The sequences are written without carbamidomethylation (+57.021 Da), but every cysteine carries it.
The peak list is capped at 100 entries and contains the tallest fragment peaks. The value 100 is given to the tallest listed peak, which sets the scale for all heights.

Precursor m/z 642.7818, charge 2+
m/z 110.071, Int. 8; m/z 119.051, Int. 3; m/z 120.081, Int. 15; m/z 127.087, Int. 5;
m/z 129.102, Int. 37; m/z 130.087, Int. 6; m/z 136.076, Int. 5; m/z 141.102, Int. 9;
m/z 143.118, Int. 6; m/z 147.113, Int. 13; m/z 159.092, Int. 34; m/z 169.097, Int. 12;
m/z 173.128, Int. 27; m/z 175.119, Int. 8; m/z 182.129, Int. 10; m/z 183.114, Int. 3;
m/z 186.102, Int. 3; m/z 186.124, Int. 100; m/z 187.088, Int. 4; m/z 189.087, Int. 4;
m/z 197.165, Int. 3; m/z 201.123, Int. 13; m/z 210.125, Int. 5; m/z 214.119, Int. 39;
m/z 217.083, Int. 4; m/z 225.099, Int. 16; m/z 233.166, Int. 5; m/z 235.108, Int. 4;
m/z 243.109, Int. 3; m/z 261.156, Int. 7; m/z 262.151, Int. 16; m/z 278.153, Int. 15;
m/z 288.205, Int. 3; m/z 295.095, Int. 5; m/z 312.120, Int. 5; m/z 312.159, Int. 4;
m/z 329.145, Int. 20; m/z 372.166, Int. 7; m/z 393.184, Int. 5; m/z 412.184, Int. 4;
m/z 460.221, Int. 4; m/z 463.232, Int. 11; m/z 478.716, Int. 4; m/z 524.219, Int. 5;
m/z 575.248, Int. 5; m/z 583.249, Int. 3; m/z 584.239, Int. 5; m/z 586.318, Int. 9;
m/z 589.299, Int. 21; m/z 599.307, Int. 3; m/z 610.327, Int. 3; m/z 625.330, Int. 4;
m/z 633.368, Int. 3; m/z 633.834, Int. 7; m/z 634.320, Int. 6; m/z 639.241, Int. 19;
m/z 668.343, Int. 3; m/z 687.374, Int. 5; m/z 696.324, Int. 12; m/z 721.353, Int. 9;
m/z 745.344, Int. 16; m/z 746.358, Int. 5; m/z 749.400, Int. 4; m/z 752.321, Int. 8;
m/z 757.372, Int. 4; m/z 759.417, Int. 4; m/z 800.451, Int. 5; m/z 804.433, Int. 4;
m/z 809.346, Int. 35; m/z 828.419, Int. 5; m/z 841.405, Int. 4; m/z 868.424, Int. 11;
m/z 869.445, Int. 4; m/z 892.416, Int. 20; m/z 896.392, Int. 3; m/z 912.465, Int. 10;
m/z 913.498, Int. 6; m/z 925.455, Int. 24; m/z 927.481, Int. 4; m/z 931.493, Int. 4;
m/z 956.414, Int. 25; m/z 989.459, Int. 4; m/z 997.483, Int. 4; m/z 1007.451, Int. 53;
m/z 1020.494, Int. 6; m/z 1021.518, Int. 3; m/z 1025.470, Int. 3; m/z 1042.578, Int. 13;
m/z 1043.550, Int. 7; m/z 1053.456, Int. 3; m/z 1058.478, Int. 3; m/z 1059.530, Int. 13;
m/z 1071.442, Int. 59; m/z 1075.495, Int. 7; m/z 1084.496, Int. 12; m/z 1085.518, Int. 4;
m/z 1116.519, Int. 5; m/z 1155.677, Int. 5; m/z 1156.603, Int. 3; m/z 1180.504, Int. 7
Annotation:
186.124	a2
1071.442	y9
214.119	b2
809.346	y7
956.414	y8
329.145	b3
892.416	y8-64
639.241	y5
745.344	y7-64
262.151	y2
120.081	imm. F
175.119	y1
752.321	y6
312.120	b3-17
Interpretation: NVDFGIDM[+15.9949]DSR
How sure: 99%
Also possible: none found
Precursor mass error: +3.0 ppm
Cleavages seen: 7 of 10
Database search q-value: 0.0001
Residues the ladder does not order: N1-V2, D7-D9

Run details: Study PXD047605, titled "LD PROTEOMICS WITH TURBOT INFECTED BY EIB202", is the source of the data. Origin (species): Scophthalmus maximus. Experimental condition: material: liver lipid droplets; time: 48 hours post-injection; treatment: PBS injection (control). Enzyme used for proteolysis: trypsin. Instrument: Q Exactive HF (fragmentation by HCD).